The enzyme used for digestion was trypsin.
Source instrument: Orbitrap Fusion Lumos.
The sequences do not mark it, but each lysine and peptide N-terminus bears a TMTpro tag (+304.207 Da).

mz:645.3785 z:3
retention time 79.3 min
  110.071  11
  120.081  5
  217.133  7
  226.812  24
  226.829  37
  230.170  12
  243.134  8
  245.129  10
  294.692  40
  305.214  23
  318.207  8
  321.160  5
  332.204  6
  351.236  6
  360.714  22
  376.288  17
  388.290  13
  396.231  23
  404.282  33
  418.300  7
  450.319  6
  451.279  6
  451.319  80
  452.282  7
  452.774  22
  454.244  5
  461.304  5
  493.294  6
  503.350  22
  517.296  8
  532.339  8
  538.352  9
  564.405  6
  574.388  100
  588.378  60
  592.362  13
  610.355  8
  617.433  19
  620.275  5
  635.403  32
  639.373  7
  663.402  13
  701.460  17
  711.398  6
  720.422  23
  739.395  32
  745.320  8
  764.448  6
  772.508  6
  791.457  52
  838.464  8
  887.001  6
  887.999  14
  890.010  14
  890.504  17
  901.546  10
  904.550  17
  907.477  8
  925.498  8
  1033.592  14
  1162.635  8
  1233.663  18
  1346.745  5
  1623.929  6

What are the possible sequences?
- STVAGALEEALHK - firm

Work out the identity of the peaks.
y1+ 451.319 | y2+ 588.378 | y2++ 294.692 | y3+ 701.460 | y3++ 351.236 | y4+ 772.508 | y5+ 901.546 | y5++ 451.279 | b2+ 493.294 | b3+ 592.362 | b4+ 663.402 | b5+ 720.422 | b6+ 791.457 | b7+ 904.550 | b8+ 1033.592 | b9+ 1162.635 | b10+ 1233.663 | b11+ 1346.745 | parent-H2O+++ 639.373 | H immonium 110.071 | whole tag 305.214
Probably mixed in: FTGEVSLTGQPFVM[+15.9949]EPSK/4 at m/z 645.35, with y2+ 538.352 | b3+ 610.355 | y3+ 635.403 | b4+ 739.395 | y4+ 764.448 | b5+ 838.464 | b6+ 925.498